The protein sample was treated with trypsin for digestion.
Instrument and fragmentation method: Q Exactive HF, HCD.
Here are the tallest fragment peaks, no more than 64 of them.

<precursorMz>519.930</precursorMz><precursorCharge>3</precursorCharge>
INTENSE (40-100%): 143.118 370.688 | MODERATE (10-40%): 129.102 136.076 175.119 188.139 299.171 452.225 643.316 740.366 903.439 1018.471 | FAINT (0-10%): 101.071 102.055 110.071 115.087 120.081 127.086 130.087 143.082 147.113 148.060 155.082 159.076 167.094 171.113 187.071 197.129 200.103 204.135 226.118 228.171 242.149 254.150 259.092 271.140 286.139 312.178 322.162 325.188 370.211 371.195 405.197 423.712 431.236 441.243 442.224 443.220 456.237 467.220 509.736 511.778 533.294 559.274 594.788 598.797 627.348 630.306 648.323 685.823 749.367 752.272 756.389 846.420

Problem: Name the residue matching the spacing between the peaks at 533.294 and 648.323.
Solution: The residue mass of aspartate (D) is 115.027, which matches the gap of 115.029.

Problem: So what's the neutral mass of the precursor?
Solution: Evaluating 3 × (m/z − 1.00728) gives 1556.768 Da.

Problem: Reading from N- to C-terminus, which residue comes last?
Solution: Residue: glutamate (E).

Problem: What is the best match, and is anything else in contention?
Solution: (cam)-LQAAVDGPTDKKEE
Confidence: 0.90

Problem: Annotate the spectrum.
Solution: {"imm(Q)": 101.071, "imm(E)": 102.055, "internal-AA-CO": 115.087, "internal-GP-CO": 127.086, "internal-AA": 143.082, "a1": 143.118, "y1": 148.060, "internal-GP": 155.082, "b1": 171.113, "internal-QA": 200.103, "internal-AAV": 242.149, "y2-H2O": 259.092, "internal-QAA": 271.140, "internal-AVD": 286.139, "b2": 299.171, "b3": 370.211, "y3": 405.197, "y7²⁺": 423.712, "b4": 441.243, "y8-H2O²⁺": 443.220, "y8²⁺": 452.225, "y9²⁺": 509.736, "y4": 533.294, "y10²⁺": 559.274, "y11²⁺": 594.788, "y12²⁺": 630.306, "y5": 648.323, "y13-NH3²⁺": 685.823, "y6": 749.367, "y7": 846.420, "y8": 903.439, "y9": 1018.471}